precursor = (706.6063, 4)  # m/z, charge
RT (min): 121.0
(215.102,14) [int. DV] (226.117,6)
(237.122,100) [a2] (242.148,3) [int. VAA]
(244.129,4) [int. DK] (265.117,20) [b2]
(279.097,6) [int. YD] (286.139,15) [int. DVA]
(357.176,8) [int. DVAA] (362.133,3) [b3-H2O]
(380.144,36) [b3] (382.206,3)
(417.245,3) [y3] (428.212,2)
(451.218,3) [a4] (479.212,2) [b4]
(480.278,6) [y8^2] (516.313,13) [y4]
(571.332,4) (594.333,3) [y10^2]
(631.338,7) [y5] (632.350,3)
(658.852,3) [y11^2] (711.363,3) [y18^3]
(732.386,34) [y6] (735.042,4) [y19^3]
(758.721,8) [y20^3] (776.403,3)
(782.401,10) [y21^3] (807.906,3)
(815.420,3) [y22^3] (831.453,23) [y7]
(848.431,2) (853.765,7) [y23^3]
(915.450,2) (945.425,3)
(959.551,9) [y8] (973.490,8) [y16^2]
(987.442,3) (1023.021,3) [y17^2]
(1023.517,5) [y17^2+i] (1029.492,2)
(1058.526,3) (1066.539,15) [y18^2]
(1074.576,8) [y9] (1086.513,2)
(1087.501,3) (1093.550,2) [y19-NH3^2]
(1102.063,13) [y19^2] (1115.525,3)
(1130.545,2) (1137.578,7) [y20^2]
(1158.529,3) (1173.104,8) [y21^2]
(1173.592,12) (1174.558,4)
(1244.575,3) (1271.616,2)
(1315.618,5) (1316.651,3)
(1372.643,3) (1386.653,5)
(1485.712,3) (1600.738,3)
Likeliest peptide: TYDVAAASVTNREEELDKVTDVIER, 0.99
Molecular formula: C119H195N33O46
Precursor mass error: +1.0 ppm
Intensity explained: 81%
Cleavages seen: 17 of 24
Observed mass: 2822.396 Da
Stretches of unproven order: T1-Y2, T10-E14, I23-R25

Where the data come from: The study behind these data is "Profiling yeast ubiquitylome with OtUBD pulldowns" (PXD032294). Sampled organism(s): Saccharomyces cerevisiae. Sample conditions: material: whole cell lysate, affinity pulldown eluate; medium: YPD; time: mid-exponential phase. The protease used was trypsin. MS/MS acquired on Q Exactive.